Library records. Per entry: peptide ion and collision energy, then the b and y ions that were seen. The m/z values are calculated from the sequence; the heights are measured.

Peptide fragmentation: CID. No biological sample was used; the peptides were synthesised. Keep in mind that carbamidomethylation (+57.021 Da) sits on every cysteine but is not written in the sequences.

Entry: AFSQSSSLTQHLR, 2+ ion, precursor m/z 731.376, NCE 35
219.113	4	b2+
288.203	16	y2+
306.145	4	b3+
384.230	2	y6++
425.262	35	y3+
427.746	3	y7++
434.203	4	b4+
471.262	3	y8++
514.778	4	y9++
521.235	8	b5+
553.320	34	y4+
578.807	8	y10++
587.778	4	b11++
608.267	5	b6+
622.323	100	y11++
644.320	4	b12++
654.368	68	y5+
695.299	8	b7+
695.857	19	y12++
767.452	30	y6+
808.384	9	b8+
854.484	44	y7+
909.431	4	b9+
941.516	54	y8+
1028.548	66	y9+
1037.490	5	b10+
1156.607	10	y10+
1174.549	12	b11+
1243.639	10	y11+
1287.633	16	b12+

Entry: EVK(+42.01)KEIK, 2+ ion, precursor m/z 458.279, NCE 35
147.113	37	y1+
229.118	15	b2+
259.171	1	y4++
260.197	35	y2+
328.684	5	b5++
344.224	14	y5++
385.226	8	b6++
389.239	5	y3+
393.758	8	y6++
399.224	10	b3+
517.334	10	y4+
527.319	6	b4+
656.361	35	b5+
687.440	16	y5+
769.445	81	b6+
786.508	100	y6+

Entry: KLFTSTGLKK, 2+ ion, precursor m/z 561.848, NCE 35
242.186	12	b2+
275.208	5	y2+
317.200	1	y6++
388.292	2	y3+
389.255	8	b3+
424.747	1	b8++
441.258	6	y8++
445.313	2	y4+
488.795	11	b9++
490.302	8	b4+
497.800	58	y9++
546.361	13	y5+
577.334	3	b5+
633.393	14	y6+
678.382	5	b6+
734.441	30	y7+
735.404	12	b7+
848.488	38	b8+
881.509	100	y8+
976.583	53	b9+
994.593	72	y9+

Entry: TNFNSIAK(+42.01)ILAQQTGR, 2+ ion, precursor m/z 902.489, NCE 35
333.188	6	y3+
363.166	2	b3+
459.738	2	b8++
461.247	21	y4+
477.209	4	b4+
516.280	2	b9++
564.241	4	b5+
572.822	5	b10++
589.305	45	y5+
608.340	5	b11++
620.872	2	y11++
660.342	100	y6+
664.388	3	y12++
672.370	3	b12++
677.325	11	b6+
721.410	2	y13++
736.399	4	b13++
748.362	4	b7+
773.426	61	y7+
786.923	15	b14++
794.944	13	y14++
815.433	10	b15++
886.510	62	y8+
918.468	9	b8+
1031.552	26	b9+
1056.616	22	y9+
1127.653	59	y10+
1144.636	24	b10+
1215.673	27	b11+
1240.737	9	y11+
1327.769	11	y12+
1343.732	19	b12+
1441.812	2	y13+
1471.790	9	b13+
1572.838	8	b14+
1629.859	3	b15+

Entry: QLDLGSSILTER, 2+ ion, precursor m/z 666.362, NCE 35
242.150	7	b2+
304.162	14	y2+
357.177	11	b3+
405.209	50	y3+
470.261	21	b4+
488.277	7	y9++
518.293	54	y4+
527.282	4	b5+
614.314	7	b6+
631.377	18	y5+
718.409	36	y6+
805.441	36	y7+
814.430	7	b8+
862.463	100	y8+
927.515	11	b9+
975.547	21	y9+
1028.562	21	b10+
1090.574	39	y10+

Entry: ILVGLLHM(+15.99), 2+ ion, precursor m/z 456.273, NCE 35
166.053	2	y1+
227.175	47	b2+
303.112	5	y2+
326.244	11	b3+
343.189	14	y6++
383.265	4	b4+
399.731	2	y7++
416.196	14	y3+
496.349	8	b5+
529.280	5	y4+
586.302	38	y5+
609.433	3	b6+
685.370	100	y6+
746.492	4	b7+
798.454	4	y7+

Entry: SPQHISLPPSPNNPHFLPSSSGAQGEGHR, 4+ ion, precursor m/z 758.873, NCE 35
252.125	2	y7+++
278.135	3	y5++
282.150	5	b5++
300.142	2	y9+++
312.178	2	y2+
313.151	3	b3+
325.666	2	b6++
329.153	2	y10+++
342.165	5	y6++
358.164	2	y11+++
369.199	21	y3+
377.683	6	y7++
382.208	1	b7++
390.515	5	y12+++
406.194	10	y8++
428.209	5	y13+++
430.735	7	b8++
449.710	5	y9++
450.210	17	b4+
477.232	6	y14+++
479.261	3	b9++
493.226	9	y10++
498.242	10	y4+
522.777	10	b10++
522.918	6	y15+++
535.271	10	b15+++
536.742	6	y11++
555.263	65	y5+
563.294	56	b5+
571.304	7	b11++
584.294	5	b16+++
585.268	71	y12++
593.284	2	y17+++
621.988	13	b17+++
628.325	9	b12++
631.298	9	y18+++
641.810	22	y13++
650.326	30	b6+
654.339	8	b18+++
663.649	71	y19+++
683.322	41	y6+
685.347	16	b13++
692.660	15	y20+++
712.360	8	b20+++
715.345	33	y14++
725.010	20	y21+++
733.873	9	b14++
741.371	100	b21+++
754.359	2	y7+
763.410	16	b7+
783.874	10	y15++
795.056	23	y23+++
802.402	13	b15++
811.381	23	y8+
824.067	55	y24+++
826.744	6	b24+++
832.400	52	y16++
845.751	12	b25+++
860.462	6	b8+
861.761	27	y25+++
875.937	5	b16++
888.765	7	b26+++
889.422	7	y17++
898.413	10	y9+
907.448	52	y26+++
932.479	34	b17++
946.443	14	y18++
950.134	6	y27+++
953.458	14	b28+++
957.515	6	b9+
981.005	6	b18++
982.485	6	y28+++
985.445	14	y10+
994.970	58	y19++
1024.521	16	b19++
1038.486	22	y20++
1044.547	17	b10+
1068.037	8	b20++
1072.477	9	y11+
1087.012	60	y21++
1111.553	7	b21++
1135.538	27	y22++
1140.064	5	b22++
1141.600	3	b11+
1169.529	57	y12+
1175.582	13	b23++
1239.612	5	b24++
1282.613	3	y13+
1369.686	5	b13+
1429.682	3	y14+

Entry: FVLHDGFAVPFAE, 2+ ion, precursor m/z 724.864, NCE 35
247.144	4	b2+
463.219	1	y4+
497.287	3	b4+
545.254	3	y10++
562.287	84	y5+
601.796	30	y11++
612.314	9	b5+
633.324	16	y6+
651.330	2	y12++
669.336	6	b6+
816.404	19	b7+
837.414	2	y8+
887.441	100	b8+
952.441	2	y9+
986.509	2	b9+
1089.500	6	y10+
1202.584	28	y11+

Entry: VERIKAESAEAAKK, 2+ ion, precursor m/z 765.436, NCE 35
275.208	1	y2+
346.245	3	y3+
352.701	1	y7++
385.219	9	b3+
417.282	10	y4+
492.777	2	b9++
498.303	4	b4+
546.325	2	y5+
557.299	5	b10++
592.817	23	b11++
617.362	1	y6+
626.398	15	b5+
628.336	44	b12++
651.380	20	y12++
692.383	100	b13++
697.436	11	b6+
704.394	8	y7+
715.902	7	y13++
826.478	20	b7+
833.436	2	y8+
904.473	8	y9+
913.510	2	b8+
984.547	12	b9+
1032.568	3	y10+
1113.590	33	b10+
1145.652	6	y11+
1184.627	24	b11+
1255.664	38	b12+
1383.759	5	b13+

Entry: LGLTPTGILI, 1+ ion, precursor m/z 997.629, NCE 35
385.245	2	b4+
482.297	22	b5+
583.345	11	b6+
613.392	100	y6+
640.366	8	b7+
714.440	20	y7+
753.451	53	b8+
827.524	4	y8+
866.535	90	b9+
884.545	7	y9+

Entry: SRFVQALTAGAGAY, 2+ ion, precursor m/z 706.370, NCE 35
244.140	1	b2+
253.118	28	y2+
381.177	13	y4+
391.209	2	b3+
452.256	5	b8++
487.775	2	b9++
490.277	19	b4+
509.235	23	y6+
516.285	7	b10++
551.804	1	b11++
580.315	79	b12++
610.283	4	y7+
615.833	3	b13++
618.336	30	b5+
662.854	100	y13++
689.373	18	b6+
794.404	16	y9+
802.457	1	b7+
903.505	48	b8+
922.463	16	y10+
1021.531	2	y11+
1031.563	62	b10+
1159.622	72	b12+
1168.600	3	y12+

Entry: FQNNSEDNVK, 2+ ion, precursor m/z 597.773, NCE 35
246.181	2	y2+
276.134	34	b2+
360.224	7	y3+
390.177	4	b3+
475.251	9	y4+
504.220	6	b4+
524.239	10	y9++
591.252	2	b5+
604.294	5	y5+
691.326	17	y6+
720.295	2	b6+
805.369	15	y7+
835.322	6	b7+
919.412	100	y8+
1048.433	5	b9+